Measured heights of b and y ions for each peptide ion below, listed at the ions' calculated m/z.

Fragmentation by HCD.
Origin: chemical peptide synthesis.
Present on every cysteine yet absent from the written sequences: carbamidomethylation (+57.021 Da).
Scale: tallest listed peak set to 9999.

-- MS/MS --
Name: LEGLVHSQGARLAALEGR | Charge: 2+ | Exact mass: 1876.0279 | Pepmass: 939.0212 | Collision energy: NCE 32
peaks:
175.119, int 4294 "y1"
232.140, int 9355 "y2"
243.134, int 543 "b2"
300.155, int 2702 "b3"
361.183, int 695 "y3"
413.239, int 1620 "b4"
545.304, int 954 "y5"
614.841, int 597 "y12++"
616.341, int 712 "y6"
649.367, int 2627 "b6"
683.371, int 890 "y13++"
702.391, int 677 "b14++"
729.425, int 862 "y7"
732.905, int 812 "y14++"
736.399, int 844 "b7"
817.958, int 9999 "y16++"
864.457, int 564 "b8"
1228.676, int 624 "y12"
1645.902, int 2624 "b16"
1702.923, int 948 "b17"

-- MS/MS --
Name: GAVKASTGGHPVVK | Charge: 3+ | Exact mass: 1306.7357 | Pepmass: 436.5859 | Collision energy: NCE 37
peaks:
129.066, int 1736 "b2"
147.113, int 5375 "y1"
221.655, int 1102 "y4++"
228.134, int 1322 "b3"
246.181, int 7314 "y2"
290.184, int 624 "y5++"
318.695, int 200 "y6++"
345.250, int 1316 "y3"
347.206, int 865 "y7++"
356.229, int 295 "b4"
365.198, int 61 "b9++"
397.730, int 1344 "y8++"
427.266, int 1257 "b5"
433.728, int 4516 "b10++"
441.246, int 832 "y9++"
442.302, int 9999 "y4"
476.764, int 461 "y10++"
482.254, int 909 "b11++"
514.298, int 619 "b6"
531.788, int 693 "b12++"
540.812, int 654 "y11++"
579.361, int 484 "y5"
581.322, int 61 "b13++"
615.346, int 132 "b7"
636.383, int 404 "y6"
672.367, int 156 "b8"
693.404, int 2563 "y7"
729.389, int 2026 "b9"
794.452, int 1138 "y8"
866.448, int 1301 "b10"
881.484, int 1090 "y9"
952.521, int 1089 "y10"

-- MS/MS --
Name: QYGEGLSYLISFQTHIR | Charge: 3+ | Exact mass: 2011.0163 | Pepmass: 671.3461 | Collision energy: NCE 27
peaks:
175.119, int 762 "y1"
213.135, int 60 "y3++"
263.658, int 98 "y4++"
288.203, int 694 "y2"
292.129, int 675 "b2"
349.151, int 140 "b3"
401.222, int 824 "y6++"
425.262, int 755 "y3"
444.738, int 2198 "y7++"
478.193, int 86 "b4"
501.280, int 2314 "y8++"
526.310, int 1919 "y4"
557.822, int 1981 "y9++"
639.354, int 1444 "y10++"
654.368, int 2365 "y5"
682.870, int 4836 "y11++"
735.331, int 257 "b7"
739.412, int 1144 "y12++"
767.922, int 5732 "y13++"
801.437, int 2759 "y6"
832.444, int 749 "y14++"
860.954, int 4340 "y15++"
888.469, int 9999 "y7"
898.394, int 572 "b8"
942.486, int 839 "y16++"
1001.553, int 4619 "y8"
1011.478, int 468 "b9"
1114.637, int 1576 "y9"
1277.700, int 494 "y10"
1364.732, int 516 "y11"

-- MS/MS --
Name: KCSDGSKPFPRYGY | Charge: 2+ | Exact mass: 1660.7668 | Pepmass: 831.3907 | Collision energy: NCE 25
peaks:
289.133, int 1155 "b2"
376.165, int 369 "b3"
491.192, int 5283 "b4"
548.213, int 359 "b5"
558.267, int 184 "y4"
586.298, int 240 "y10++"
630.811, int 1084 "b11++"
635.245, int 1143 "b6"
643.812, int 234 "y11++"
655.320, int 2534 "y5"
687.328, int 1088 "y12++"
712.343, int 799 "b12++"
740.854, int 1115 "b13++"
763.340, int 5776 "b7"
767.343, int 9472 "y13++"
802.388, int 793 "y6"
860.393, int 258 "b8"
899.441, int 9999 "y7"
1007.461, int 1526 "b9"
1027.536, int 1191 "y8"
1114.568, int 482 "y9"
1171.589, int 4052 "y10"
1286.616, int 461 "y11"
1373.648, int 1343 "y12"

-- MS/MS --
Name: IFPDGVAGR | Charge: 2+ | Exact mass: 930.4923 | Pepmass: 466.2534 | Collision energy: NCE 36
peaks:
175.119, int 1218 "y1"
232.140, int 397 "y2"
261.160, int 532 "b2"
303.178, int 1700 "y3"
336.177, int 2585 "y7++"
402.246, int 402 "y4"
459.267, int 9999 "y5"
574.294, int 7382 "y6"
671.347, int 8749 "y7"
818.416, int 338 "y8"

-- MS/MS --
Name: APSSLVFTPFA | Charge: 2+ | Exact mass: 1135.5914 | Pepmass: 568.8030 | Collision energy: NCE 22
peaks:
237.123, int 1842 "y2"
334.176, int 9999 "y3"
435.224, int 2785 "y4"
456.245, int 1290 "b5"
555.314, int 1896 "b6"
803.430, int 8544 "b8"
1047.551, int 2180 "b10"

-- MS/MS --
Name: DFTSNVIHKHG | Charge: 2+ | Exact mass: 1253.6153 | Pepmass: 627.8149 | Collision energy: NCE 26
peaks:
213.098, int 7079 "y2"
263.103, int 5234 "b2"
341.193, int 2424 "y3"
364.150, int 2287 "b3"
446.243, int 2048 "y8++"
478.252, int 5434 "y4"
496.767, int 9999 "y9++"
570.301, int 4531 "y10++"
590.299, int 5576 "b10++"
591.336, int 5151 "y5"
664.294, int 2912 "b6"
804.448, int 2844 "y7"
891.480, int 4792 "y8"
914.437, int 1556 "b8"
992.527, int 3652 "y9"
1042.532, int 1940 "b9"

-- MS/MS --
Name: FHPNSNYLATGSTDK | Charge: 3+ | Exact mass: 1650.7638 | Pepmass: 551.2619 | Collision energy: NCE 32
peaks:
147.113, int 688 "y1"
262.140, int 960 "y2"
285.135, int 2280 "b2"
292.135, int 110 "b5++"
304.648, int 294 "y6++"
349.156, int 779 "b6++"
363.187, int 868 "y3"
430.688, int 992 "b7++"
450.219, int 922 "y4"
478.240, int 58 "y9++"
487.230, int 121 "b8++"
496.230, int 411 "b4"
507.241, int 3330 "y5"
522.749, int 49 "b9++"
583.262, int 406 "b5"
608.289, int 4772 "y6"
645.299, int 129 "b12++"
679.326, int 9999 "y7"
697.305, int 4099 "b6"
792.410, int 1969 "y8"
860.369, int 6039 "b7"
955.473, int 294 "y9"
973.453, int 515 "b8"
1044.490, int 201 "b9"
1156.548, int 50 "y11"
1270.591, int 51 "y12"